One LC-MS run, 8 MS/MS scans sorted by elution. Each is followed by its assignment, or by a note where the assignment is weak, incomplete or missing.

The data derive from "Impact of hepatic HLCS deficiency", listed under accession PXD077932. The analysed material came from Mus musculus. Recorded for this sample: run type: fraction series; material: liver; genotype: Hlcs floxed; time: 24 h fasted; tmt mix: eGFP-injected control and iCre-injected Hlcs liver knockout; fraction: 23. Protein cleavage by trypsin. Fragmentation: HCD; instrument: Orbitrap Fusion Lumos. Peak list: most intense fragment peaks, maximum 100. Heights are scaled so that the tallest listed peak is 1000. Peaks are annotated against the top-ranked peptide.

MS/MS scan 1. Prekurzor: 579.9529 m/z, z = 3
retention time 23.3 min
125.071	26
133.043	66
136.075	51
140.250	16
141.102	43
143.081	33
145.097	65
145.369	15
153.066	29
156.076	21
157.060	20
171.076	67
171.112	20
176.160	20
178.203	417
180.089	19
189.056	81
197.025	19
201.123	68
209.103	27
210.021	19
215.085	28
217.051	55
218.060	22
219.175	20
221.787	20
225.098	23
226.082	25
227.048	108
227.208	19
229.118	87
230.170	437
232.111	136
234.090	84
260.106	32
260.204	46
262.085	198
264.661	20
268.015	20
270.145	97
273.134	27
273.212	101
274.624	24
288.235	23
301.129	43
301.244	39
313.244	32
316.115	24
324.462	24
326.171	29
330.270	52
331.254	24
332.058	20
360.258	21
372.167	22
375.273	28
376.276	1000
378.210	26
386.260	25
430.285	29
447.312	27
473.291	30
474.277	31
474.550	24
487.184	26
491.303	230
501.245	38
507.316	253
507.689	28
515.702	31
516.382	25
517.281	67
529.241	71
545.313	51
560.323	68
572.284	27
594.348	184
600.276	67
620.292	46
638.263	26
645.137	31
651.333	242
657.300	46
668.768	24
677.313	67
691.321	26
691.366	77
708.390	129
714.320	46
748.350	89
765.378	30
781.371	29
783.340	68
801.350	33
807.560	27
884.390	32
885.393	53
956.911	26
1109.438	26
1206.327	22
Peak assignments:
m/z 376.28: y1 +K[TMT6plex]
m/z 507.32: y2 +M
m/z 594.35: y3 +S
m/z 708.39: y4 +N
m/z 229.12: b2 +VE
m/z 529.24: b4 +YH
m/z 600.28: b5 +A
m/z 657.30: b6 +G
m/z 714.32: b7 +G
m/z 801.35: b8 +S
m/z 691.37: y4-NH3
m/z 783.34: b8-H2O
m/z 884.39: b9-H2O
m/z 201.12: a2
m/z 501.25: a4
m/z 572.28: a5
m/z 372.17: internal YHA
m/z 136.08: imm Y
m/z 230.17: intact tag
Top candidate: VEYHAGGSTQNSMK[TMT6plex], probability 0.99
Protein: Adenosine kinase (Adk, P55264)

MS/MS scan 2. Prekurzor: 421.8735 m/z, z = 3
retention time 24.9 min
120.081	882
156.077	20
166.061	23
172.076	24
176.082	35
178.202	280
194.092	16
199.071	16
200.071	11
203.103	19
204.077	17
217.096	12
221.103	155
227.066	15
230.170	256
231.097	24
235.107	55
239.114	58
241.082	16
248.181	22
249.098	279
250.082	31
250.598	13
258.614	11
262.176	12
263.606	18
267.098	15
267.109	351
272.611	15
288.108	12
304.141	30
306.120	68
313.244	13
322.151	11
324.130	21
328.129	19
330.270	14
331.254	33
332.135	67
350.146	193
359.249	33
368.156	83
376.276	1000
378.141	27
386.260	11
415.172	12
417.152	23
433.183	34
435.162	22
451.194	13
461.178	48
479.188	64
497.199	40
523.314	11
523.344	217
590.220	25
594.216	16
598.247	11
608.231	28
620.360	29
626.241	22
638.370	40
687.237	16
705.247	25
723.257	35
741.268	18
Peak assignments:
m/z 376.28: y1 +K[TMT6plex]
m/z 523.34: y2 +F
m/z 262.18: y2++
m/z 638.37: y3 +D
m/z 267.11: b2 +EH
m/z 368.16: b3 +T
m/z 497.20: b4 +E
m/z 626.24: b5 +E
m/z 741.27: b6 +D
m/z 359.25: y1-NH3
m/z 620.36: y3-H2O
m/z 249.10: b2-H2O
m/z 350.15: b3-H2O
m/z 479.19: b4-H2O
m/z 608.23: b5-H2O
m/z 723.26: b6-H2O
m/z 239.11: a2
m/z 598.25: a5
m/z 203.10: internal TE-CO
m/z 231.10: internal TE
m/z 120.08: imm F
m/z 230.17: intact tag
Top candidate: EHTEEDFK[TMT6plex], probability 0.99
Protein: Large ribosomal subunit protein mL48 (Mrpl48, Q8JZS9)

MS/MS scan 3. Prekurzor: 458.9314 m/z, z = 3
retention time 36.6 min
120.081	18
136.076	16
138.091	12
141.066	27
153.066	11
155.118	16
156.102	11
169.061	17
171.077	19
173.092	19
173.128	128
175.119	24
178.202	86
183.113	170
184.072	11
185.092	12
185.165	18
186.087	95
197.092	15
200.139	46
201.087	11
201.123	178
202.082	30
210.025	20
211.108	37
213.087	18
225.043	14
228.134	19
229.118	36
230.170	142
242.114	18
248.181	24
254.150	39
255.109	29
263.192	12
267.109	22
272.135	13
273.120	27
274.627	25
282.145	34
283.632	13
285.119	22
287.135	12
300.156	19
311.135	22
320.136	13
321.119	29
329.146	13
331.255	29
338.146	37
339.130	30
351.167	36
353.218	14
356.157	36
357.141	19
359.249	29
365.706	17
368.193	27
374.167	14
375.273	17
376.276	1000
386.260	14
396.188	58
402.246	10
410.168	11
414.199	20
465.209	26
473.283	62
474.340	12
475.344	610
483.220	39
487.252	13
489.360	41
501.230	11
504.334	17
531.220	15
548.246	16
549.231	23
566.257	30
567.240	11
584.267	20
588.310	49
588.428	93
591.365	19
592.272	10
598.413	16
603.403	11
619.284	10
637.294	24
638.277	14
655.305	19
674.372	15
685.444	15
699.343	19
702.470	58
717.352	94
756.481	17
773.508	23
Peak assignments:
m/z 376.28: y1 +K[TMT6plex]
m/z 475.34: y2 +V
m/z 588.43: y3 +L
m/z 702.47: y4 +N
m/z 773.51: y5 +A
m/z 229.12: b2 +EV
m/z 300.16: b3 +A
m/z 414.20: b4 +N
m/z 501.23: b5 +S
m/z 359.25: y1-NH3
m/z 685.44: y4-NH3
m/z 756.48: y5-NH3
m/z 211.11: b2-H2O
m/z 282.15: b3-H2O
m/z 396.19: b4-H2O
m/z 483.22: b5-H2O
m/z 584.27: b6-H2O
m/z 655.31: b7-H2O
m/z 201.12: a2
m/z 173.09: internal TA
m/z 184.07: internal NS-H2O
m/z 186.09: internal AN
m/z 200.14: internal NL-CO
m/z 202.08: internal NS
m/z 228.13: internal NL
m/z 255.11: internal ANS-H2O
m/z 273.12: internal ANS
m/z 287.14: internal TAN
m/z 374.17: internal ANST
m/z 230.17: intact tag
Top candidate: EVANSTANLVK[TMT6plex], probability 0.99

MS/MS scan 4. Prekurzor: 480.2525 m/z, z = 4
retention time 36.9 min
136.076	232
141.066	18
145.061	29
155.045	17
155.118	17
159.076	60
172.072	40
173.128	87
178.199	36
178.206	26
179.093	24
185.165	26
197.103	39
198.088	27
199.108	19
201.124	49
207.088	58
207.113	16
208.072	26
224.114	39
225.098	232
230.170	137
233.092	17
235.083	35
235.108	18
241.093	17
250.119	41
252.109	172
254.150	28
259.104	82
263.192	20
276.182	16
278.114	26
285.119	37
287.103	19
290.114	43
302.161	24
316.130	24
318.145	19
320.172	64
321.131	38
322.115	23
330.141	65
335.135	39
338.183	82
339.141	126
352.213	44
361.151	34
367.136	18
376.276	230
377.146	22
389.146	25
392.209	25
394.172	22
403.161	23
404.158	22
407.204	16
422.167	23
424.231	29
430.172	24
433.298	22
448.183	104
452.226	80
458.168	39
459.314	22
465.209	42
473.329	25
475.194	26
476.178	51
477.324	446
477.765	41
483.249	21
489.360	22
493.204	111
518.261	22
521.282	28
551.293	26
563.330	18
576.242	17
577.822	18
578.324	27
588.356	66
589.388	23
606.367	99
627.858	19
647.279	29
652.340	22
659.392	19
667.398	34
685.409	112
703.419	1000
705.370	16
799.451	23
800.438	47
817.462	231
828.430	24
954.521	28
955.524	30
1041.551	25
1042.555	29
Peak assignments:
m/z 376.28: y1 +K[TMT6plex]
m/z 477.32: y2 +T
m/z 606.37: y3 +E
m/z 703.42: y4 +P
m/z 352.21: y4++
m/z 817.46: y5 +N
m/z 954.52: y6 +H
m/z 477.77: y6++
m/z 1041.55: y7 +S
m/z 521.28: y7++
m/z 577.82: y8++ +I
m/z 159.08: b2 +AS
m/z 330.14: b4 +GN
m/z 493.20: b5 +Y
m/z 459.31: y2-H2O
m/z 588.36: y3-H2O
m/z 685.41: y4-H2O
m/z 799.45: y5-H2O
m/z 800.44: y5-NH3
m/z 141.07: b2-H2O
m/z 198.09: b3-H2O
m/z 475.19: b5-H2O
m/z 476.18: b5-NH3
m/z 647.28: b7-H2O
m/z 465.21: a5
m/z 145.06: internal SG
m/z 172.07: internal GN
m/z 173.13: internal TV-CO
m/z 197.10: internal SH-CO
m/z 201.12: internal TV
m/z 207.09: internal SH-H2O
m/z 207.11: internal YA-CO
m/z 224.11: internal HN-CO
m/z 225.10: internal SH
m/z 235.11: internal YA
m/z 241.09: internal SGN-H2O
m/z 250.12: internal NY-CO
m/z 252.11: internal HN
m/z 259.10: internal SGN
m/z 278.11: internal NY
m/z 320.17: internal ISH-H2O
m/z 321.13: internal SHN-H2O
m/z 335.14: internal GNY
m/z 338.18: internal ISH
m/z 339.14: internal SHN
m/z 422.17: internal SGNY
m/z 452.23: internal ISHN
m/z 136.08: imm Y
m/z 230.17: intact tag
m/z 955.52: y6 isotope
m/z 1042.56: y7 isotope
Top candidate: ASGNYATVISHNPETK[TMT6plex], probability 0.99

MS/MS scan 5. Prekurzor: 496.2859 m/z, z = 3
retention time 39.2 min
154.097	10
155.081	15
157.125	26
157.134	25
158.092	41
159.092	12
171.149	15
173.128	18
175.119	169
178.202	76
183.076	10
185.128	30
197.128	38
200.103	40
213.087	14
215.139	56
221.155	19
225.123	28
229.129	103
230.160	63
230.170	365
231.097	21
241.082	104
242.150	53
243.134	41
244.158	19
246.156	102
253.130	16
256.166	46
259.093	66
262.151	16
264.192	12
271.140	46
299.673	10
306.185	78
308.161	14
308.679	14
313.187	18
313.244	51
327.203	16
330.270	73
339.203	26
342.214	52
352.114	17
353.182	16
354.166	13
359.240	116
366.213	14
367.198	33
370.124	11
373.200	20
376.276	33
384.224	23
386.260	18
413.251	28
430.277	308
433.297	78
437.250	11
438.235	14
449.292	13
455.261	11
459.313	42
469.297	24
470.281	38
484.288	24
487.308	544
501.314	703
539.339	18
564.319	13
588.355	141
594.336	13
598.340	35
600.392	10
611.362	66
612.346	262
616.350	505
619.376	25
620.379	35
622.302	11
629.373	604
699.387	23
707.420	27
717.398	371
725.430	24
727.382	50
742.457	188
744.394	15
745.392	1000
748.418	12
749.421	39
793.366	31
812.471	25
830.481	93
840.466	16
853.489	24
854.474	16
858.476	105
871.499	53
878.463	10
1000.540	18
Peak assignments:
m/z 175.12: y1 +R
m/z 246.16: y2 +A
m/z 359.24: y3 +L
m/z 430.28: y4 +A
m/z 501.31: y5 +A
m/z 629.37: y6 +Q
m/z 742.46: y7 +L
m/z 871.50: y8 +E
m/z 1000.54: y9 +E
m/z 487.31: b2 +K[TMT6plex]E
m/z 244.16: b2++
m/z 616.35: b3 +E
m/z 308.68: b3++
m/z 745.39: b4 +E
m/z 373.20: b4++
m/z 858.48: b5 +L
m/z 158.09: y1-NH3
m/z 229.13: y2-NH3
m/z 342.21: y3-NH3
m/z 413.25: y4-NH3
m/z 484.29: y5-NH3
m/z 612.35: y6-NH3
m/z 725.43: y7-NH3
m/z 853.49: y8-H2O
m/z 854.47: y8-NH3
m/z 469.30: b2-H2O
m/z 470.28: b2-NH3
m/z 598.34: b3-H2O
m/z 299.67: b3-H2O++
m/z 727.38: b4-H2O
m/z 840.47: b5-H2O
m/z 330.27: a1
m/z 459.31: a2
m/z 588.36: a3
m/z 717.40: a4
m/z 830.48: a5
m/z 157.13: internal AL-CO
m/z 185.13: internal AL
m/z 200.10: internal QA
m/z 215.14: internal EL-CO
m/z 225.12: internal EL-H2O
m/z 231.10: internal EE-CO
m/z 241.08: internal EE-H2O
m/z 242.15: internal LQ
m/z 243.13: internal EL
m/z 256.17: internal AAL
m/z 259.09: internal EE
m/z 271.14: internal QAA
m/z 313.19: internal LQA
m/z 327.20: internal AALA
m/z 384.22: internal LQAA
m/z 230.17: intact tag
Top candidate: K[TMT6plex]EEELQAALAR, probability 0.90; else [TMT6plex]-KEEELQAALAR, probability 0.10

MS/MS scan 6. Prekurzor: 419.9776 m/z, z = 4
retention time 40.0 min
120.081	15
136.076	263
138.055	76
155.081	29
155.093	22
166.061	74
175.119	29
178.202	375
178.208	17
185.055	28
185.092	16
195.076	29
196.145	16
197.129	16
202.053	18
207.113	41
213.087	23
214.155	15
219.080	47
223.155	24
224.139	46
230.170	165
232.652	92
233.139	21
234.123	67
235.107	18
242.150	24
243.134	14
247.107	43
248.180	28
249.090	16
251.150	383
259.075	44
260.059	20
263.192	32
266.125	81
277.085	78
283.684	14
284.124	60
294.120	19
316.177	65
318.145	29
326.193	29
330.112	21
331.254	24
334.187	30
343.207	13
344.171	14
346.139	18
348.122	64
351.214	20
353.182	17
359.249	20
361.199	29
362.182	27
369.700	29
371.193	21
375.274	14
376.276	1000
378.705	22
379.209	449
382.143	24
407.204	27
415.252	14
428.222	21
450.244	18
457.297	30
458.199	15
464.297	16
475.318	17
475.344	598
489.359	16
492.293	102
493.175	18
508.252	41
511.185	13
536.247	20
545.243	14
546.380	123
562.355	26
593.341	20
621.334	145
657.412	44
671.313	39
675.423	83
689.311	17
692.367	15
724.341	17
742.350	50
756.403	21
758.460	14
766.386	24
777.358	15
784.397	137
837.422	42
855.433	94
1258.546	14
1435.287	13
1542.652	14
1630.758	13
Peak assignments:
m/z 376.28: y1 +K[TMT6plex]
m/z 475.34: y2 +V
m/z 546.38: y3 +A
m/z 675.42: y4 +E
m/z 251.15: b2 +IH
m/z 379.21: b3 +Q
m/z 492.29: b4 +I
m/z 621.33: b5 +E
m/z 784.40: b6 +Y
m/z 855.43: b7 +A
m/z 428.22: b7++
m/z 359.25: y1-NH3
m/z 657.41: y4-H2O
m/z 758.46: y5-CH4SO
m/z 233.14: b2-H2O
m/z 361.20: b3-H2O
m/z 362.18: b3-NH3
m/z 766.39: b6-H2O
m/z 837.42: b7-H2O
m/z 223.16: a2
m/z 351.21: a3
m/z 464.30: a4
m/z 593.34: a5
m/z 756.40: a6
m/z 207.11: internal YA-CO
m/z 214.16: internal QI-CO
m/z 219.08: internal AM[Oxidation]
m/z 235.11: internal YA
m/z 242.15: internal QI
m/z 243.13: internal IE
m/z 249.09: internal M[Oxidation]E-CO
m/z 259.08: internal M[Oxidation]E-H2O
m/z 266.13: internal HQ
m/z 277.09: internal M[Oxidation]E
m/z 330.11: internal AM[Oxidation]E-H2O
m/z 348.12: internal AM[Oxidation]E
m/z 353.18: internal QIE-H2O
m/z 371.19: internal QIE
m/z 382.14: internal YAM[Oxidation]
m/z 508.25: internal HQIE
m/z 511.19: internal EYAM[Oxidation]
m/z 136.08: imm Y
m/z 230.17: intact tag
Top candidate: IHQIEYAM[Oxidation]EAVK[TMT6plex], probability 0.99
Protein: Proteasome subunit alpha type-1 (Psma1, Q9R1P4)

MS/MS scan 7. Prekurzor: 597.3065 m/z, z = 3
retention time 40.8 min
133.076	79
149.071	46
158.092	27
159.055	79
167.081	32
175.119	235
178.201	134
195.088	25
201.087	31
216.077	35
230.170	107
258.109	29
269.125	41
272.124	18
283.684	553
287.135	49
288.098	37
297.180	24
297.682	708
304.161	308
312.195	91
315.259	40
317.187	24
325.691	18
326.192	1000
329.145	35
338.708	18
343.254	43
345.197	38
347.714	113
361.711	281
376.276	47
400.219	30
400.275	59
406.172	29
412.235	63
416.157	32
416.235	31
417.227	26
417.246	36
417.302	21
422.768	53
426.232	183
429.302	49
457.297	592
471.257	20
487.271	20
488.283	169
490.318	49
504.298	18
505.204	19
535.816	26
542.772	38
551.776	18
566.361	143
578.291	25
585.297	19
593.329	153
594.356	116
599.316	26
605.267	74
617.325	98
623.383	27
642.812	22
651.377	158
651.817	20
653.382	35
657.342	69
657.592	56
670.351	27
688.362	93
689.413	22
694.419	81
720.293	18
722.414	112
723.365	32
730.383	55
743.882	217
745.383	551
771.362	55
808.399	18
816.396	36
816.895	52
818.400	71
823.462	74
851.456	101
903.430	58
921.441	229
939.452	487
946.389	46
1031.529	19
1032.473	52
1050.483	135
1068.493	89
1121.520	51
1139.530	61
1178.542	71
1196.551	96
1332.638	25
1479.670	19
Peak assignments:
m/z 175.12: y1 +R
m/z 304.16: y2 +E
m/z 605.27: y4 +WD
m/z 720.29: y5 +D
m/z 946.39: y7 +PE
m/z 723.37: y10++ +AAK[TMT6plex]
m/z 345.20: b1 +[TMT6plex]-D
m/z 416.24: b2 +A
m/z 487.27: b3 +A
m/z 422.77: b4++ +K[TMT6plex]
m/z 535.82: b6++ +PE
m/z 593.33: b7++ +D
m/z 743.88: b9++ +WD
m/z 808.40: b10++ +E
m/z 158.09: y1-NH3
m/z 287.14: y2-NH3
m/z 230.17: intact tag
Top candidate: [TMT6plex]-DAAK[TMT6plex]PEDWDER, probability 0.70; else other, probability 0.30

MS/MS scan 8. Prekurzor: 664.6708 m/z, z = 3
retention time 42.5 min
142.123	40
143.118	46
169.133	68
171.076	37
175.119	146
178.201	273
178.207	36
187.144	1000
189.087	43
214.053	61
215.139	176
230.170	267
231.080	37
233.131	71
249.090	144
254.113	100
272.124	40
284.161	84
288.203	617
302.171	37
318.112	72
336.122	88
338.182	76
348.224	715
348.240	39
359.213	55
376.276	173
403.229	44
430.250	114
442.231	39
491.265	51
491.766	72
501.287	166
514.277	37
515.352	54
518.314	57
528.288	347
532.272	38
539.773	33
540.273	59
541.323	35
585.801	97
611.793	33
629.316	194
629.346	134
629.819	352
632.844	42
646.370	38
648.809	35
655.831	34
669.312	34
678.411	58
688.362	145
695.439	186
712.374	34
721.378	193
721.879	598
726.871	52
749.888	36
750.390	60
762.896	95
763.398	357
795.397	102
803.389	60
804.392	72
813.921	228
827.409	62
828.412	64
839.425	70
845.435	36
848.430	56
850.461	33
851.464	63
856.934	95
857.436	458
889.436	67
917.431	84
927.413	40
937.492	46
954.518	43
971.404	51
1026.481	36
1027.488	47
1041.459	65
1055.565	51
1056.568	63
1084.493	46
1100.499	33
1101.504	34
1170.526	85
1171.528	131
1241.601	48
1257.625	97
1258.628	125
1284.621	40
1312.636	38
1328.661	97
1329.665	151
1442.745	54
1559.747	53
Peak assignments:
m/z 175.12: y1 +R
m/z 288.20: y2 +L
m/z 403.23: y3 +D
m/z 532.27: y4 +E
m/z 688.36: y6 +GV
m/z 803.39: y7 +D
m/z 917.43: y8 +N
m/z 359.21: b1 +[TMT6plex]-E
m/z 430.25: b2 +A
m/z 501.29: b3 +A
m/z 629.35: b4 +Q
m/z 1284.62: b10-H2O
m/z 230.17: intact tag
m/z 804.39: y7 isotope
Top candidate: [TMT6plex]-EAAQVDMVNDGVEDLR selected as M+2, probability 0.90
Protein: Glutathione S-transferase P 2 (Gstp2, P46425)